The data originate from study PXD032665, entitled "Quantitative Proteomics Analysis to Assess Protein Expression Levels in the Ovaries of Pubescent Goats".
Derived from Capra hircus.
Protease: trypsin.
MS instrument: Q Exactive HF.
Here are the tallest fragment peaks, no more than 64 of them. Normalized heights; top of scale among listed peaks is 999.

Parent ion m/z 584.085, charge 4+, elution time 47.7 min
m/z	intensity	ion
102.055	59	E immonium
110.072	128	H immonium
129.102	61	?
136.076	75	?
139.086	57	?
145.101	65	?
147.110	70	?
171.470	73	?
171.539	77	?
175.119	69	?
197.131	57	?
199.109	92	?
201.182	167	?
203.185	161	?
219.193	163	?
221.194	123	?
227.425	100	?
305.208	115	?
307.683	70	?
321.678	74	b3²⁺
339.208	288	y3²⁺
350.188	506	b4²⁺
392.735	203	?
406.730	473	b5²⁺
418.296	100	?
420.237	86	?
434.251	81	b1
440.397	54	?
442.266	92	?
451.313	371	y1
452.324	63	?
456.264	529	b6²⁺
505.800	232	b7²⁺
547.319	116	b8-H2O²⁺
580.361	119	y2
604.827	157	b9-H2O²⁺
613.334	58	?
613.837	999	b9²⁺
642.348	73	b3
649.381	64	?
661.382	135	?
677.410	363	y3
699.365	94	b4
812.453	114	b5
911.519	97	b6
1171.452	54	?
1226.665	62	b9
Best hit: [+304.2054]-EAHGIVVTDVAFLPEK[+304.2054] 0.99
Theoretical neutral mass: 2332.3252 Da
Matched intensity: 66%
Bonds covered: 10 of 15
Measured neutral mass: 2332.311 Da
Residues whose order the peaks leave open: A2-H3, T8-D9, V10-L13